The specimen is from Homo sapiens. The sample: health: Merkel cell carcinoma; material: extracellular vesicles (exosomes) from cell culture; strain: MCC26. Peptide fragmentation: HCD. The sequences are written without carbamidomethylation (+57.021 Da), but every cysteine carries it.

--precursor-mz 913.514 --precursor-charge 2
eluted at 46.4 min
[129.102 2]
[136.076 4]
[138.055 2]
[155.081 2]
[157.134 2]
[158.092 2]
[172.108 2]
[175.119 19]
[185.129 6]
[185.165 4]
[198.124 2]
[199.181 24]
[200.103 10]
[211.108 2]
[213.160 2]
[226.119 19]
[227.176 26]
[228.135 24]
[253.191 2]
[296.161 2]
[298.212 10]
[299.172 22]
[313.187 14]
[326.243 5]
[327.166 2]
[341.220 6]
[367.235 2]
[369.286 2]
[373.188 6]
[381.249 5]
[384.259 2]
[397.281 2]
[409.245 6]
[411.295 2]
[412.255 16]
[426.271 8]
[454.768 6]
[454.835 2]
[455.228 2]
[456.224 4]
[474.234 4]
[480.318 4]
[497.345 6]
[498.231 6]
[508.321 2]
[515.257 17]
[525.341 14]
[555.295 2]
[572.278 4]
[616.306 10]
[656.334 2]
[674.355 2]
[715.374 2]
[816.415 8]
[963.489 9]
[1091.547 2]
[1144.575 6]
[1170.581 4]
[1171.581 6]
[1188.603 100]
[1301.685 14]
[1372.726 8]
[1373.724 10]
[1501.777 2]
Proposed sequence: IIVQALPQFTVTPQDR
How sure: near certain
PTMs: none | Formula: C83H136N22O24 | Calculated mass: 1825.0098 Da | Intensity explained: 83% | Bond coverage: 12 of 15 | Protein match: Peroxidasin homolog (PXDN, Q92626)
Identified fragments:
[129.102 2] <?>
[136.076 4] <?>
[138.055 2] <?>
[155.081 2] <?>
[157.134 2] <internal AL-CO>
[158.092 2] <y1-NH3>
[172.108 2] <internal QA-CO>
[175.119 19] <y1>
[185.129 6] <internal AL>
[185.165 4] <internal IV-CO>
[198.124 2] <internal PQ-CO>
[199.181 24] <a2>
[200.103 10] <internal QA>
[211.108 2] <?>
[213.160 2] <internal IV>
[226.119 19] <internal PQ>
[227.176 26] <b2>
[228.135 24] <internal VQ>
[253.191 2] <?>
[296.161 2] <?>
[298.212 10] <?>
[299.172 22] <internal VQA>
[313.187 14] <internal QAL>
[326.243 5] <b3>
[327.166 2] <internal TPQ>
[341.220 6] <internal IVQ>
[367.235 2] <?>
[369.286 2] <?>
[373.188 6] <internal PQF>
[381.249 5] <?>
[384.259 2] <?>
[397.281 2] <?>
[409.245 6] <?>
[411.295 2] <?>
[412.255 16] <internal IVQA>
[426.271 8] <?>
[454.768 6] <?>
[454.835 2] <?>
[455.228 2] <?>
[456.224 4] <?>
[474.234 4] <internal PQFT>
[480.318 4] <?>
[497.345 6] <a5>
[498.231 6] <y4-NH3>
[508.321 2] <?>
[515.257 17] <y4>
[525.341 14] <b5>
[555.295 2] <?>
[572.278 4] <?>
[616.306 10] <y5>
[656.334 2] <?>
[674.355 2] <internal PQFTVT>
[715.374 2] <y6>
[816.415 8] <y7>
[963.489 9] <y8>
[1091.547 2] <y9>
[1144.575 6] <?>
[1170.581 4] <y10-H2O>
[1171.581 6] <y10-NH3>
[1188.603 100] <y10>
[1301.685 14] <y11>
[1372.726 8] <y12>
[1373.724 10] <y12 13C>
[1501.777 2] <?>